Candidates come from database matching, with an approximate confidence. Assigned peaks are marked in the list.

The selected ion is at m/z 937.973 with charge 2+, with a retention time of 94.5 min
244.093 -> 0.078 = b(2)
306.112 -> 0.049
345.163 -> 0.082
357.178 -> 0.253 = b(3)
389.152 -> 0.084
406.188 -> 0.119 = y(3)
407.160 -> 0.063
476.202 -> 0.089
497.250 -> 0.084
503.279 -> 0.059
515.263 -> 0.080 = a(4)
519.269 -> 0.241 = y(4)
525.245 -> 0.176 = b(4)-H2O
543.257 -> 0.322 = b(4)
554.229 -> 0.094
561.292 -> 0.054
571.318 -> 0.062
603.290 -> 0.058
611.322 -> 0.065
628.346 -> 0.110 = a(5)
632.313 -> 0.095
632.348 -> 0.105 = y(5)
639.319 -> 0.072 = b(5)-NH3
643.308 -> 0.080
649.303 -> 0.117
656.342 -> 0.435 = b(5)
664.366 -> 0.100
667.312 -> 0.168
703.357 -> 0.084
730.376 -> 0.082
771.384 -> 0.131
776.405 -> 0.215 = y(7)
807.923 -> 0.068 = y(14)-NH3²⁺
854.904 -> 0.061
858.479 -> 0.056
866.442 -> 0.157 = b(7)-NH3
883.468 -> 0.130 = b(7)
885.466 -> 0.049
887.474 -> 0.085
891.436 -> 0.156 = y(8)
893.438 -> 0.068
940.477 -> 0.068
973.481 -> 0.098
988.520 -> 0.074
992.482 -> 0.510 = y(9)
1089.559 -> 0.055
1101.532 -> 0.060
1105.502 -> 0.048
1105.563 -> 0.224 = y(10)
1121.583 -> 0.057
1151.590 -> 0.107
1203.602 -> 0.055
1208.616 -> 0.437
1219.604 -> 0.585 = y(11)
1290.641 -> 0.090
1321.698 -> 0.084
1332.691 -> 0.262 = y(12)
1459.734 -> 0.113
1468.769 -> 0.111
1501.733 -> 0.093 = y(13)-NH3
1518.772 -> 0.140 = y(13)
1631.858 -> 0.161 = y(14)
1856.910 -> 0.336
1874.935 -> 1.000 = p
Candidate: ENLWLNLTDGSILC[Propionamide]GR (99%)
Modifications: propionamide on C14
Calculated monoisotopic mass: 1873.9356 Da
Explained intensity: 60%
Bond coverage: 11 of 15
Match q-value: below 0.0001
From protein: Ubiquitin carboxyl-terminal hydrolase 5 (USP5, P45974)
Protein's organism: Homo sapiens

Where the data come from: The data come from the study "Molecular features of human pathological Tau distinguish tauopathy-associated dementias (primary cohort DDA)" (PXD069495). Derived from Homo sapiens. The digest was prepared with trypsin. The peptides were measured on timsTOF Pro.